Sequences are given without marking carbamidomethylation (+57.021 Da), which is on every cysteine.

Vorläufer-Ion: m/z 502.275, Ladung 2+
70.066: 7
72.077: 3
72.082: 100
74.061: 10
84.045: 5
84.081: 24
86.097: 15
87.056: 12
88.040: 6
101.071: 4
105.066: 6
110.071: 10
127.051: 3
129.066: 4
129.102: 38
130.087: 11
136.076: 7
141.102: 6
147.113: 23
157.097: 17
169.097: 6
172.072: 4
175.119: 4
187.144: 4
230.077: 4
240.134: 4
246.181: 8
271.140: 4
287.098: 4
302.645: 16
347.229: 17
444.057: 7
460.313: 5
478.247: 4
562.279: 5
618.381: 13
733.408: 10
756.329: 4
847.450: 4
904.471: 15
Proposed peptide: VGNDGTITVK
Estimated confidence: 99%
Competing matches: none
Explained intensity: 76%
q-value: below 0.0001
From protein: Heat shock protein 60 (EmuJ_001190900, A0A068XUP7)
Species: Echinococcus multilocularis
Neutral mass: 1002.535 Da
Peak assignments: imm. V 72.082, imm. T 74.061, imm. K-NH3 84.081, imm. L/I 86.097, imm. N 87.056, imm. D 88.040, a2 129.102, y1-NH3 130.087, y1 147.113, b2 157.097, int. GN 172.072, int. ND 230.077, y2 246.181, b3 271.140, int. GND 287.098, y3 347.229, y4 460.313, y6 618.381, y7 733.408, y8 847.450, y9 904.471

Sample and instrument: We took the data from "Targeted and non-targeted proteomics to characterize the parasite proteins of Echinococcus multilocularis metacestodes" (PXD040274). Sample origin: Echinococcus multilocularis. Recorded for this sample: material: metacestode vesicle tissue; method: nanoLC C18, Q Exactive, data-dependent label-free. Proteins were subjected to digestion with trypsin. Fragmented by HCD.